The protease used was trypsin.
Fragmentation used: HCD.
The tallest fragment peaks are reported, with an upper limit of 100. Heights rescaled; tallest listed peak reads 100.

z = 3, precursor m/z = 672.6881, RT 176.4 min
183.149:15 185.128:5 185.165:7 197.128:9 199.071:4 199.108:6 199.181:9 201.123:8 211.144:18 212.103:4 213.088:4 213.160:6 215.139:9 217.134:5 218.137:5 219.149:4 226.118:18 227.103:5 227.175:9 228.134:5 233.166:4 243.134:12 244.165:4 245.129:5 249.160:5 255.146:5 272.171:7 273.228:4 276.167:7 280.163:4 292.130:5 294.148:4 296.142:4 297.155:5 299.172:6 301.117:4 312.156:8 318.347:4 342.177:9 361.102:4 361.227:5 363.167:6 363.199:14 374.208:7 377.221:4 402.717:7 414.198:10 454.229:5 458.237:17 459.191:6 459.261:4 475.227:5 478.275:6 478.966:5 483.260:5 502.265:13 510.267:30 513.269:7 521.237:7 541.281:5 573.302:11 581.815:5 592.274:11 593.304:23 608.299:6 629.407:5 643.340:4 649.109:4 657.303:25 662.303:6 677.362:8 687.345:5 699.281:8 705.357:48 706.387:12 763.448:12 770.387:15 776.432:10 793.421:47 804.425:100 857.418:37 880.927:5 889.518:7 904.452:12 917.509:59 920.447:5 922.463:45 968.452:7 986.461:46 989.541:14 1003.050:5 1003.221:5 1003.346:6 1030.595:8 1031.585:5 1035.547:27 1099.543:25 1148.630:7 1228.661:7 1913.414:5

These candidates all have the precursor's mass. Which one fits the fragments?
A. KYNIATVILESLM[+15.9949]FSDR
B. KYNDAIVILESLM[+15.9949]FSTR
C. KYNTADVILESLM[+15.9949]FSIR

Answer: B (KYNDAIVILESLM[+15.9949]FSTR). In terms of matched b and y ions, the counts are 0 for A, 16 for B and 0 for C.

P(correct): 99%
Labelled peaks:
276.167  y2
363.199  y3
510.267  y4
657.303  y5
770.387  y6
857.418  y7
986.461  y8
1099.543  y9
521.237  b4
592.274  b5
705.357  b6
804.425  b7
402.717  b7++
917.509  b8
459.261  b8++
1030.595  b9
593.304  y5-CH4SO
706.387  y6-CH4SO
793.421  y7-CH4SO
922.463  y8-CH4SO
968.452  y8-H2O
1035.547  y9-CH4SO
1148.630  y10-CH4SO
687.345  b6-H2O
1228.661  b11-H2O
677.362  a6
776.432  a7
889.518  a8
185.128  AI internal
185.165  IV-CO internal
199.181  IL-CO internal
201.123  SL internal
213.160  IV internal
215.139  LE-CO internal
227.175  IL internal
243.134  LE internal
301.117  NDA internal
414.198  NDAI internal